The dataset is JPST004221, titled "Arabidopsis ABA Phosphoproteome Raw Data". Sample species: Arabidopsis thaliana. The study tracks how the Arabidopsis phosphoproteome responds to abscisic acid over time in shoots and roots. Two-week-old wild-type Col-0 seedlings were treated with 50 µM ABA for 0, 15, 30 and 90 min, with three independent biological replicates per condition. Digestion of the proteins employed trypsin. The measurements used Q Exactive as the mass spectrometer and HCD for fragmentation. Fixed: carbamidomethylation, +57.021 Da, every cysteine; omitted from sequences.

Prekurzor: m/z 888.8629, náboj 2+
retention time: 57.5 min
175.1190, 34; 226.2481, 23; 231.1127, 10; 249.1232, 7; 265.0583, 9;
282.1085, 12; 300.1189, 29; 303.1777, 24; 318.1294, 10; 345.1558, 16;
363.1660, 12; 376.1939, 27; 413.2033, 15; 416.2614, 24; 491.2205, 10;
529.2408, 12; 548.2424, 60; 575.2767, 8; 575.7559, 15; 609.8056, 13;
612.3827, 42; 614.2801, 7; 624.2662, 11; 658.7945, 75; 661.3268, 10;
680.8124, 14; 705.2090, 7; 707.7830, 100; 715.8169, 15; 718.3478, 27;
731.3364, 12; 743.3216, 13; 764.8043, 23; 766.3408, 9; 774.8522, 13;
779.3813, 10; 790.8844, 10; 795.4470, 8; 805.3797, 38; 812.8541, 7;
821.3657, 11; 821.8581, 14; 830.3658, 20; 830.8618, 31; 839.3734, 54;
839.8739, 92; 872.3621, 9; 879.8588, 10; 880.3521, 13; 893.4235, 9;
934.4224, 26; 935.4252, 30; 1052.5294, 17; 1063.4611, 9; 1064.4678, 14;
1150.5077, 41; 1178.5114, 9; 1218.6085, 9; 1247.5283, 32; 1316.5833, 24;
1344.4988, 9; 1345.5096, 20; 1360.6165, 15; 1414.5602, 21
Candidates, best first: {"FTNPS(+79.97)PCNS(+79.97)PVLQR": "99%"}
Formula: C69H111N21O28P2S
Mass error: +0.5 ppm
Intensity explained: 49%
Cleavages seen: 9 of 13
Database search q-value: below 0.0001
Observed mass: 1775.711 Da
Order not shown by the fragments: F1-T2, P4-S5, P6-C7, P10-V11
Labelled peaks: 175.1190 = y1, 231.1127 = b2-H2O, 249.1232 = b2, 265.0583 = int. PS(+79.97), 303.1777 = y2, 345.1558 = b3-H2O, 363.1660 = b3, 416.2614 = y3, 529.2408 = b5-H3PO4, 575.7559 = y9²⁺, 612.3827 = y5, 658.7945 = y11-H3PO4²⁺, 707.7830 = y11²⁺, 715.8169 = y12-H3PO4²⁺, 764.8043 = y12²⁺, 766.3408 = y13-H3PO4²⁺, 779.3813 = y6, 795.4470 = y7-H3PO4, 839.8739 = p-H3PO4²⁺, 879.8588 = p-H2O²⁺, 880.3521 = p-NH3²⁺, 893.4235 = y7, 1052.5294 = y9-H3PO4, 1150.5077 = y9, 1316.5833 = y11-H3PO4, 1414.5602 = y11